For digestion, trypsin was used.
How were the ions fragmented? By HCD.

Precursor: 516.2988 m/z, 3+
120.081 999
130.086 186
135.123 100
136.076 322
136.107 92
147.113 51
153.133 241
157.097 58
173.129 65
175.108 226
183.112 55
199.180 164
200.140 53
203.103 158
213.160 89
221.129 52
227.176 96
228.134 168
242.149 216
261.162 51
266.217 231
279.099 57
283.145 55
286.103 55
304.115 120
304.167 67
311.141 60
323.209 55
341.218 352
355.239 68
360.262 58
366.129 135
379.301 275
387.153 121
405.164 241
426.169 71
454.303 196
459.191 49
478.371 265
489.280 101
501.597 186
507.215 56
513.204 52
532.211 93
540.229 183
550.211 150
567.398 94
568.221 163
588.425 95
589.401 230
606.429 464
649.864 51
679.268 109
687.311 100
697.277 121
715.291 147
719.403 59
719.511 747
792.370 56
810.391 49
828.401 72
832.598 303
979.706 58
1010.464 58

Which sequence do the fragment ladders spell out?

Precursor m/z 516.2988 at 3+ works out to 1545.875 Da neutral mass.

The y-ion series, read from the C-terminus, with a start of 19.018 (water plus a proton):
y1 153.133: +134.115 = K(+6.02)
y2 266.217: +113.084 = L/I
y3 379.301: +113.084 = L/I
y4 478.371: +99.070 = V
y5 606.429: +128.058 = Q
y6 719.511: +113.082 = L/I
y7 832.598: +113.087 = L/I
Remaining mass between the last y ion and MH+: 714.28 = a gap, left open

b series, N-terminal residue first, counted from a proton (1.007):
b2 203.103: +202.096 = a gap that could be A + M, or T + T
b4 405.164: +202.061 = a gap that could be A + M, or D + S
b5 568.221: +163.057 = Y
b6 715.291: +147.070 = F

Partial sequence: (202.096 Da)(202.061 Da)YFLLQVLLK[Label:13C(6)]. L stands for leucine or isoleucine, which have the same mass.

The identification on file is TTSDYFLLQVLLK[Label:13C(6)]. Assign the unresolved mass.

TT weighs 202.095, for the gap of 202.096.
SD weighs 202.059, for the gap of 202.061.
The peptide's calculated mass is 1545.875 Da.

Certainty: almost certain, 99%
Identified fragments: 120.08 = imm F, 135.12 = y1-H2O, 136.08 = imm Y, 136.11 = y1-NH3, 153.13 = y1, 175.11 = a2, 199.18 = int. LL-CO, 200.14 = int. QV-CO, 203.10 = b2, 213.16 = int. VL, 227.18 = int. LL, 228.13 = int. QV, 242.15 = int. LQ, 261.16 = int. FL, 266.22 = y2, 279.10 = int. DY, 283.15 = int. YF-CO, 286.10 = int. TSD-H2O, 304.12 = int. TSD, 311.14 = int. YF, 341.22 = int. LQV, 355.24 = int. LLQ, 360.26 = y6 2+, 366.13 = int. SDY, 379.30 = y3, 387.15 = b4-H2O, 405.16 = b4, 426.17 = int. DYF, 454.30 = int. LLQV, 478.37 = y4, 513.20 = int. SDYF, 540.23 = a5, 550.21 = b5-H2O, 568.22 = b5, 589.40 = y5-NH3, 606.43 = y5, 697.28 = b6-H2O, 715.29 = b6, 719.51 = y6, 832.60 = y7